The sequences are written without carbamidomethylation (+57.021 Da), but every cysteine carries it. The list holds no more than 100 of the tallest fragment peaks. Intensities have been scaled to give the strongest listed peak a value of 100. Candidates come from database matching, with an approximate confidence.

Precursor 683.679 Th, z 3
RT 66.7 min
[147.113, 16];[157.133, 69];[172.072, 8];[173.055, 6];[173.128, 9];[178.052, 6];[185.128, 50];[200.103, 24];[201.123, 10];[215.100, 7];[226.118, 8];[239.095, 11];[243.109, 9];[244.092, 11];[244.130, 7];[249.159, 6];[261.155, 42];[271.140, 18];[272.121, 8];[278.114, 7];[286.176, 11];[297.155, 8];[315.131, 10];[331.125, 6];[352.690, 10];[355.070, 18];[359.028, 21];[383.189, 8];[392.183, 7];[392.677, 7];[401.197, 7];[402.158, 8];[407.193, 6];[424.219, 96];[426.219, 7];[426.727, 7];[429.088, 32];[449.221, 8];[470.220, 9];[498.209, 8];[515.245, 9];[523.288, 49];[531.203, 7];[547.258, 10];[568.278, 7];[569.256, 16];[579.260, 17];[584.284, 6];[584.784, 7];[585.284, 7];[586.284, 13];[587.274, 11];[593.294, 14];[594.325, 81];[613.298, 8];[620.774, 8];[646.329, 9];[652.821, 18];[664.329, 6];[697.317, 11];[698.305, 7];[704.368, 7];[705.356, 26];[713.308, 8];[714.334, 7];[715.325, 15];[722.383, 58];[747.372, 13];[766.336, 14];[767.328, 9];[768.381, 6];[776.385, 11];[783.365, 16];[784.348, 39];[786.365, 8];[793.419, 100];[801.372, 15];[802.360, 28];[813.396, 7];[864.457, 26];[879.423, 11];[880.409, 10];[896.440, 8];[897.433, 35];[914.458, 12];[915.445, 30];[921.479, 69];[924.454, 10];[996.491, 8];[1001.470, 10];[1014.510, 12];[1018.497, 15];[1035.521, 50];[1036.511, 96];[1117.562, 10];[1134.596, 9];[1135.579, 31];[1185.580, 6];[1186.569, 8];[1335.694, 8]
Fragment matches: 147.113 is y1 | 157.133 is a2 | 172.072 is internal NG | 173.128 is internal SL-CO | 185.128 is b2 | 200.103 is internal AQ | 201.123 is internal SL | 243.109 is internal NGA | 244.130 is y2-NH3 | 261.155 is y2 | 271.140 is internal VNG | 278.114 is internal YN | 286.176 is b3 | 315.131 is internal NAQ(deam) | 331.125 is internal TDN | 383.189 is b4-H2O | 407.193 is y3-NH3 | 424.219 is y3 | 515.245 is b5 | 523.288 is y4 | 568.278 is b6-H2O | 569.256 is b6-NH3 | 586.284 is b6 | 594.325 is y5 | 697.317 is b7-H2O | 698.305 is b7-NH3 | 705.356 is y6-NH3 | 715.325 is b7 | 722.383 is y6 | 784.348 is b8-H2O | 793.419 is y7 | 802.360 is b8 | 864.457 is y8 | 897.433 is b9-H2O | 915.445 is b9 | 921.479 is y9 | 996.491 is b10-H2O | 1014.510 is b10 | 1018.497 is y10-NH3 | 1035.521 is y10 | 1117.562 is y11-NH3 | 1134.596 is y11 | 1185.580 is b12
Putative peptide: ALTDNAQ(deam)SLVNGAAQAVYNK (prob. 0.60); else ALTDNAQSLVN(deam)GAAQAVYNK (prob. 0.35)
Localization is not certain.
Source protein: C-phycocyanin alpha subunit (cpcA, Q54715)
Residues: 43-62
Species: Synechocystis sp.

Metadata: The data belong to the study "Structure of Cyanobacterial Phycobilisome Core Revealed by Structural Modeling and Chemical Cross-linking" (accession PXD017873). The sample material stems from Synechocystis sp. PCC 6803 substr. GT-S. Conditions of this sample: treatment: BS3 chemical cross-linking. Enzyme: trypsin. Instrument | Q Exactive HF.